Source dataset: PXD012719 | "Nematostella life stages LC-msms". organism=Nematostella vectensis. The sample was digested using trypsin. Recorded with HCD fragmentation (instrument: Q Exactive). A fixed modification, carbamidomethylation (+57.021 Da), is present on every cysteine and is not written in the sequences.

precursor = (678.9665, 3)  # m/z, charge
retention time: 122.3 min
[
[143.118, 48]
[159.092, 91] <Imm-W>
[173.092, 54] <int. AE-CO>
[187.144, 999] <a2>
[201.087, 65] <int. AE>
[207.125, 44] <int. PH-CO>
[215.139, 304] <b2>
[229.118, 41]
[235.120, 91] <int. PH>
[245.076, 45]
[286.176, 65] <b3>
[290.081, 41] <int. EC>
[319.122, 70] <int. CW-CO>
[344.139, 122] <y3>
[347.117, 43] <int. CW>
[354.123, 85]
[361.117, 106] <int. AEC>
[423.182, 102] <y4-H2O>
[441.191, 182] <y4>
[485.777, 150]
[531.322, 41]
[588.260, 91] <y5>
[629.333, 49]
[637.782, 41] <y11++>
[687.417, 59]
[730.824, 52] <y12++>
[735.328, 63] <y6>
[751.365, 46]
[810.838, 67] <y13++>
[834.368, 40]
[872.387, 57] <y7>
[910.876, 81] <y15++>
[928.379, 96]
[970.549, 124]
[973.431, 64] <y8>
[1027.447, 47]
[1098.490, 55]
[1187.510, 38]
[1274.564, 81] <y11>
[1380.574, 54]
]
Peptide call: TLAECWSDVTHFFPHGM - 0.99
Formula: C92H127N23O26S2
Theoretical neutral mass: 2033.8764 Da
Backbone bonds with an ion: 11 of 16
From protein: G domain-containing protein (NEMVEDRAFT_v1g218210, A7SVQ4)
Protein's organism: Nematostella vectensis
Observed mass: 2033.878 Da
Cleavage: one end was not made by the enzyme